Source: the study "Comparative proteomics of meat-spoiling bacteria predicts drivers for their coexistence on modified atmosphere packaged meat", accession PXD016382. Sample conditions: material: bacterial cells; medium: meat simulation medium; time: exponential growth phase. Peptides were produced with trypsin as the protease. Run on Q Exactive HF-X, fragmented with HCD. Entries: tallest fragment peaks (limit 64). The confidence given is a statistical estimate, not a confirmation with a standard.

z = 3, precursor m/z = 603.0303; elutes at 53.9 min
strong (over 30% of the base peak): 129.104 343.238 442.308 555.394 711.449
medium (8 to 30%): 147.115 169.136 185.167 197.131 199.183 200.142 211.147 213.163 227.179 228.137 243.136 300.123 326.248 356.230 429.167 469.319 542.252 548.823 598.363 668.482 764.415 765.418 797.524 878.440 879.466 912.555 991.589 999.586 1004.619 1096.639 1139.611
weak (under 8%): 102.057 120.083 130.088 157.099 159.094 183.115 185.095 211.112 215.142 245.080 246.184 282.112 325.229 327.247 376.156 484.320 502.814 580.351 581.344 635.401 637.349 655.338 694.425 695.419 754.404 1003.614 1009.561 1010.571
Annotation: 343.238 is y3, 129.104 is y1-H2O, 555.394 is y5, 442.308 is y4, 711.449 is b6, 228.137 is b2, 598.363 is b5, 213.163 is int IV, 548.823 is y10^2, 147.115 is y1, 668.482 is y6, 185.167 is int IV-CO, 999.586 is y9, 197.131 is int VP, 300.123 is int PSD, 199.183 is int LI-CO, 169.136 is int VP-CO, 227.179 is int LI, 912.555 is y8, 326.248 is int LIV, 429.167 is int PSDE, 200.142 is a2, 797.524 is y7, 469.319 is b4, 1139.611 is b10, 542.252 is int PSDEL, 243.136 is int IE, 211.147 is int LP, 1096.639 is y10, 484.320 is int KIEL, 130.088 is y1-NH3, 102.057 is immonium E, 655.338 is int PSDELI, 215.142 is int IE-CO, 185.095 is int PS, 1010.571 is b9, 245.080 is int DE, 246.184 is y2, 694.425 is b6-NH3, 282.112 is int PSD-H2O, 580.351 is b5-H2O, 211.112 is b2-NH3, 157.099 is int PS-CO, 325.229 is y3-H2O
Rank 1: LNKIELPSDELIVPVK
Conf.: 99%
Modified residues: none | Chemical formula: C83H143N19O25 | Theoretical neutral mass: 1806.0503 Da | Error: +10.4 ppm | Intensity explained: 79% | Bonds covered: 13 of 15 | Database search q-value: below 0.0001 | From protein: Ribonuclease J (rnj, A0A4R9CHE4) | Protein positions: 266-281 | Organism: Carnobacterium divergens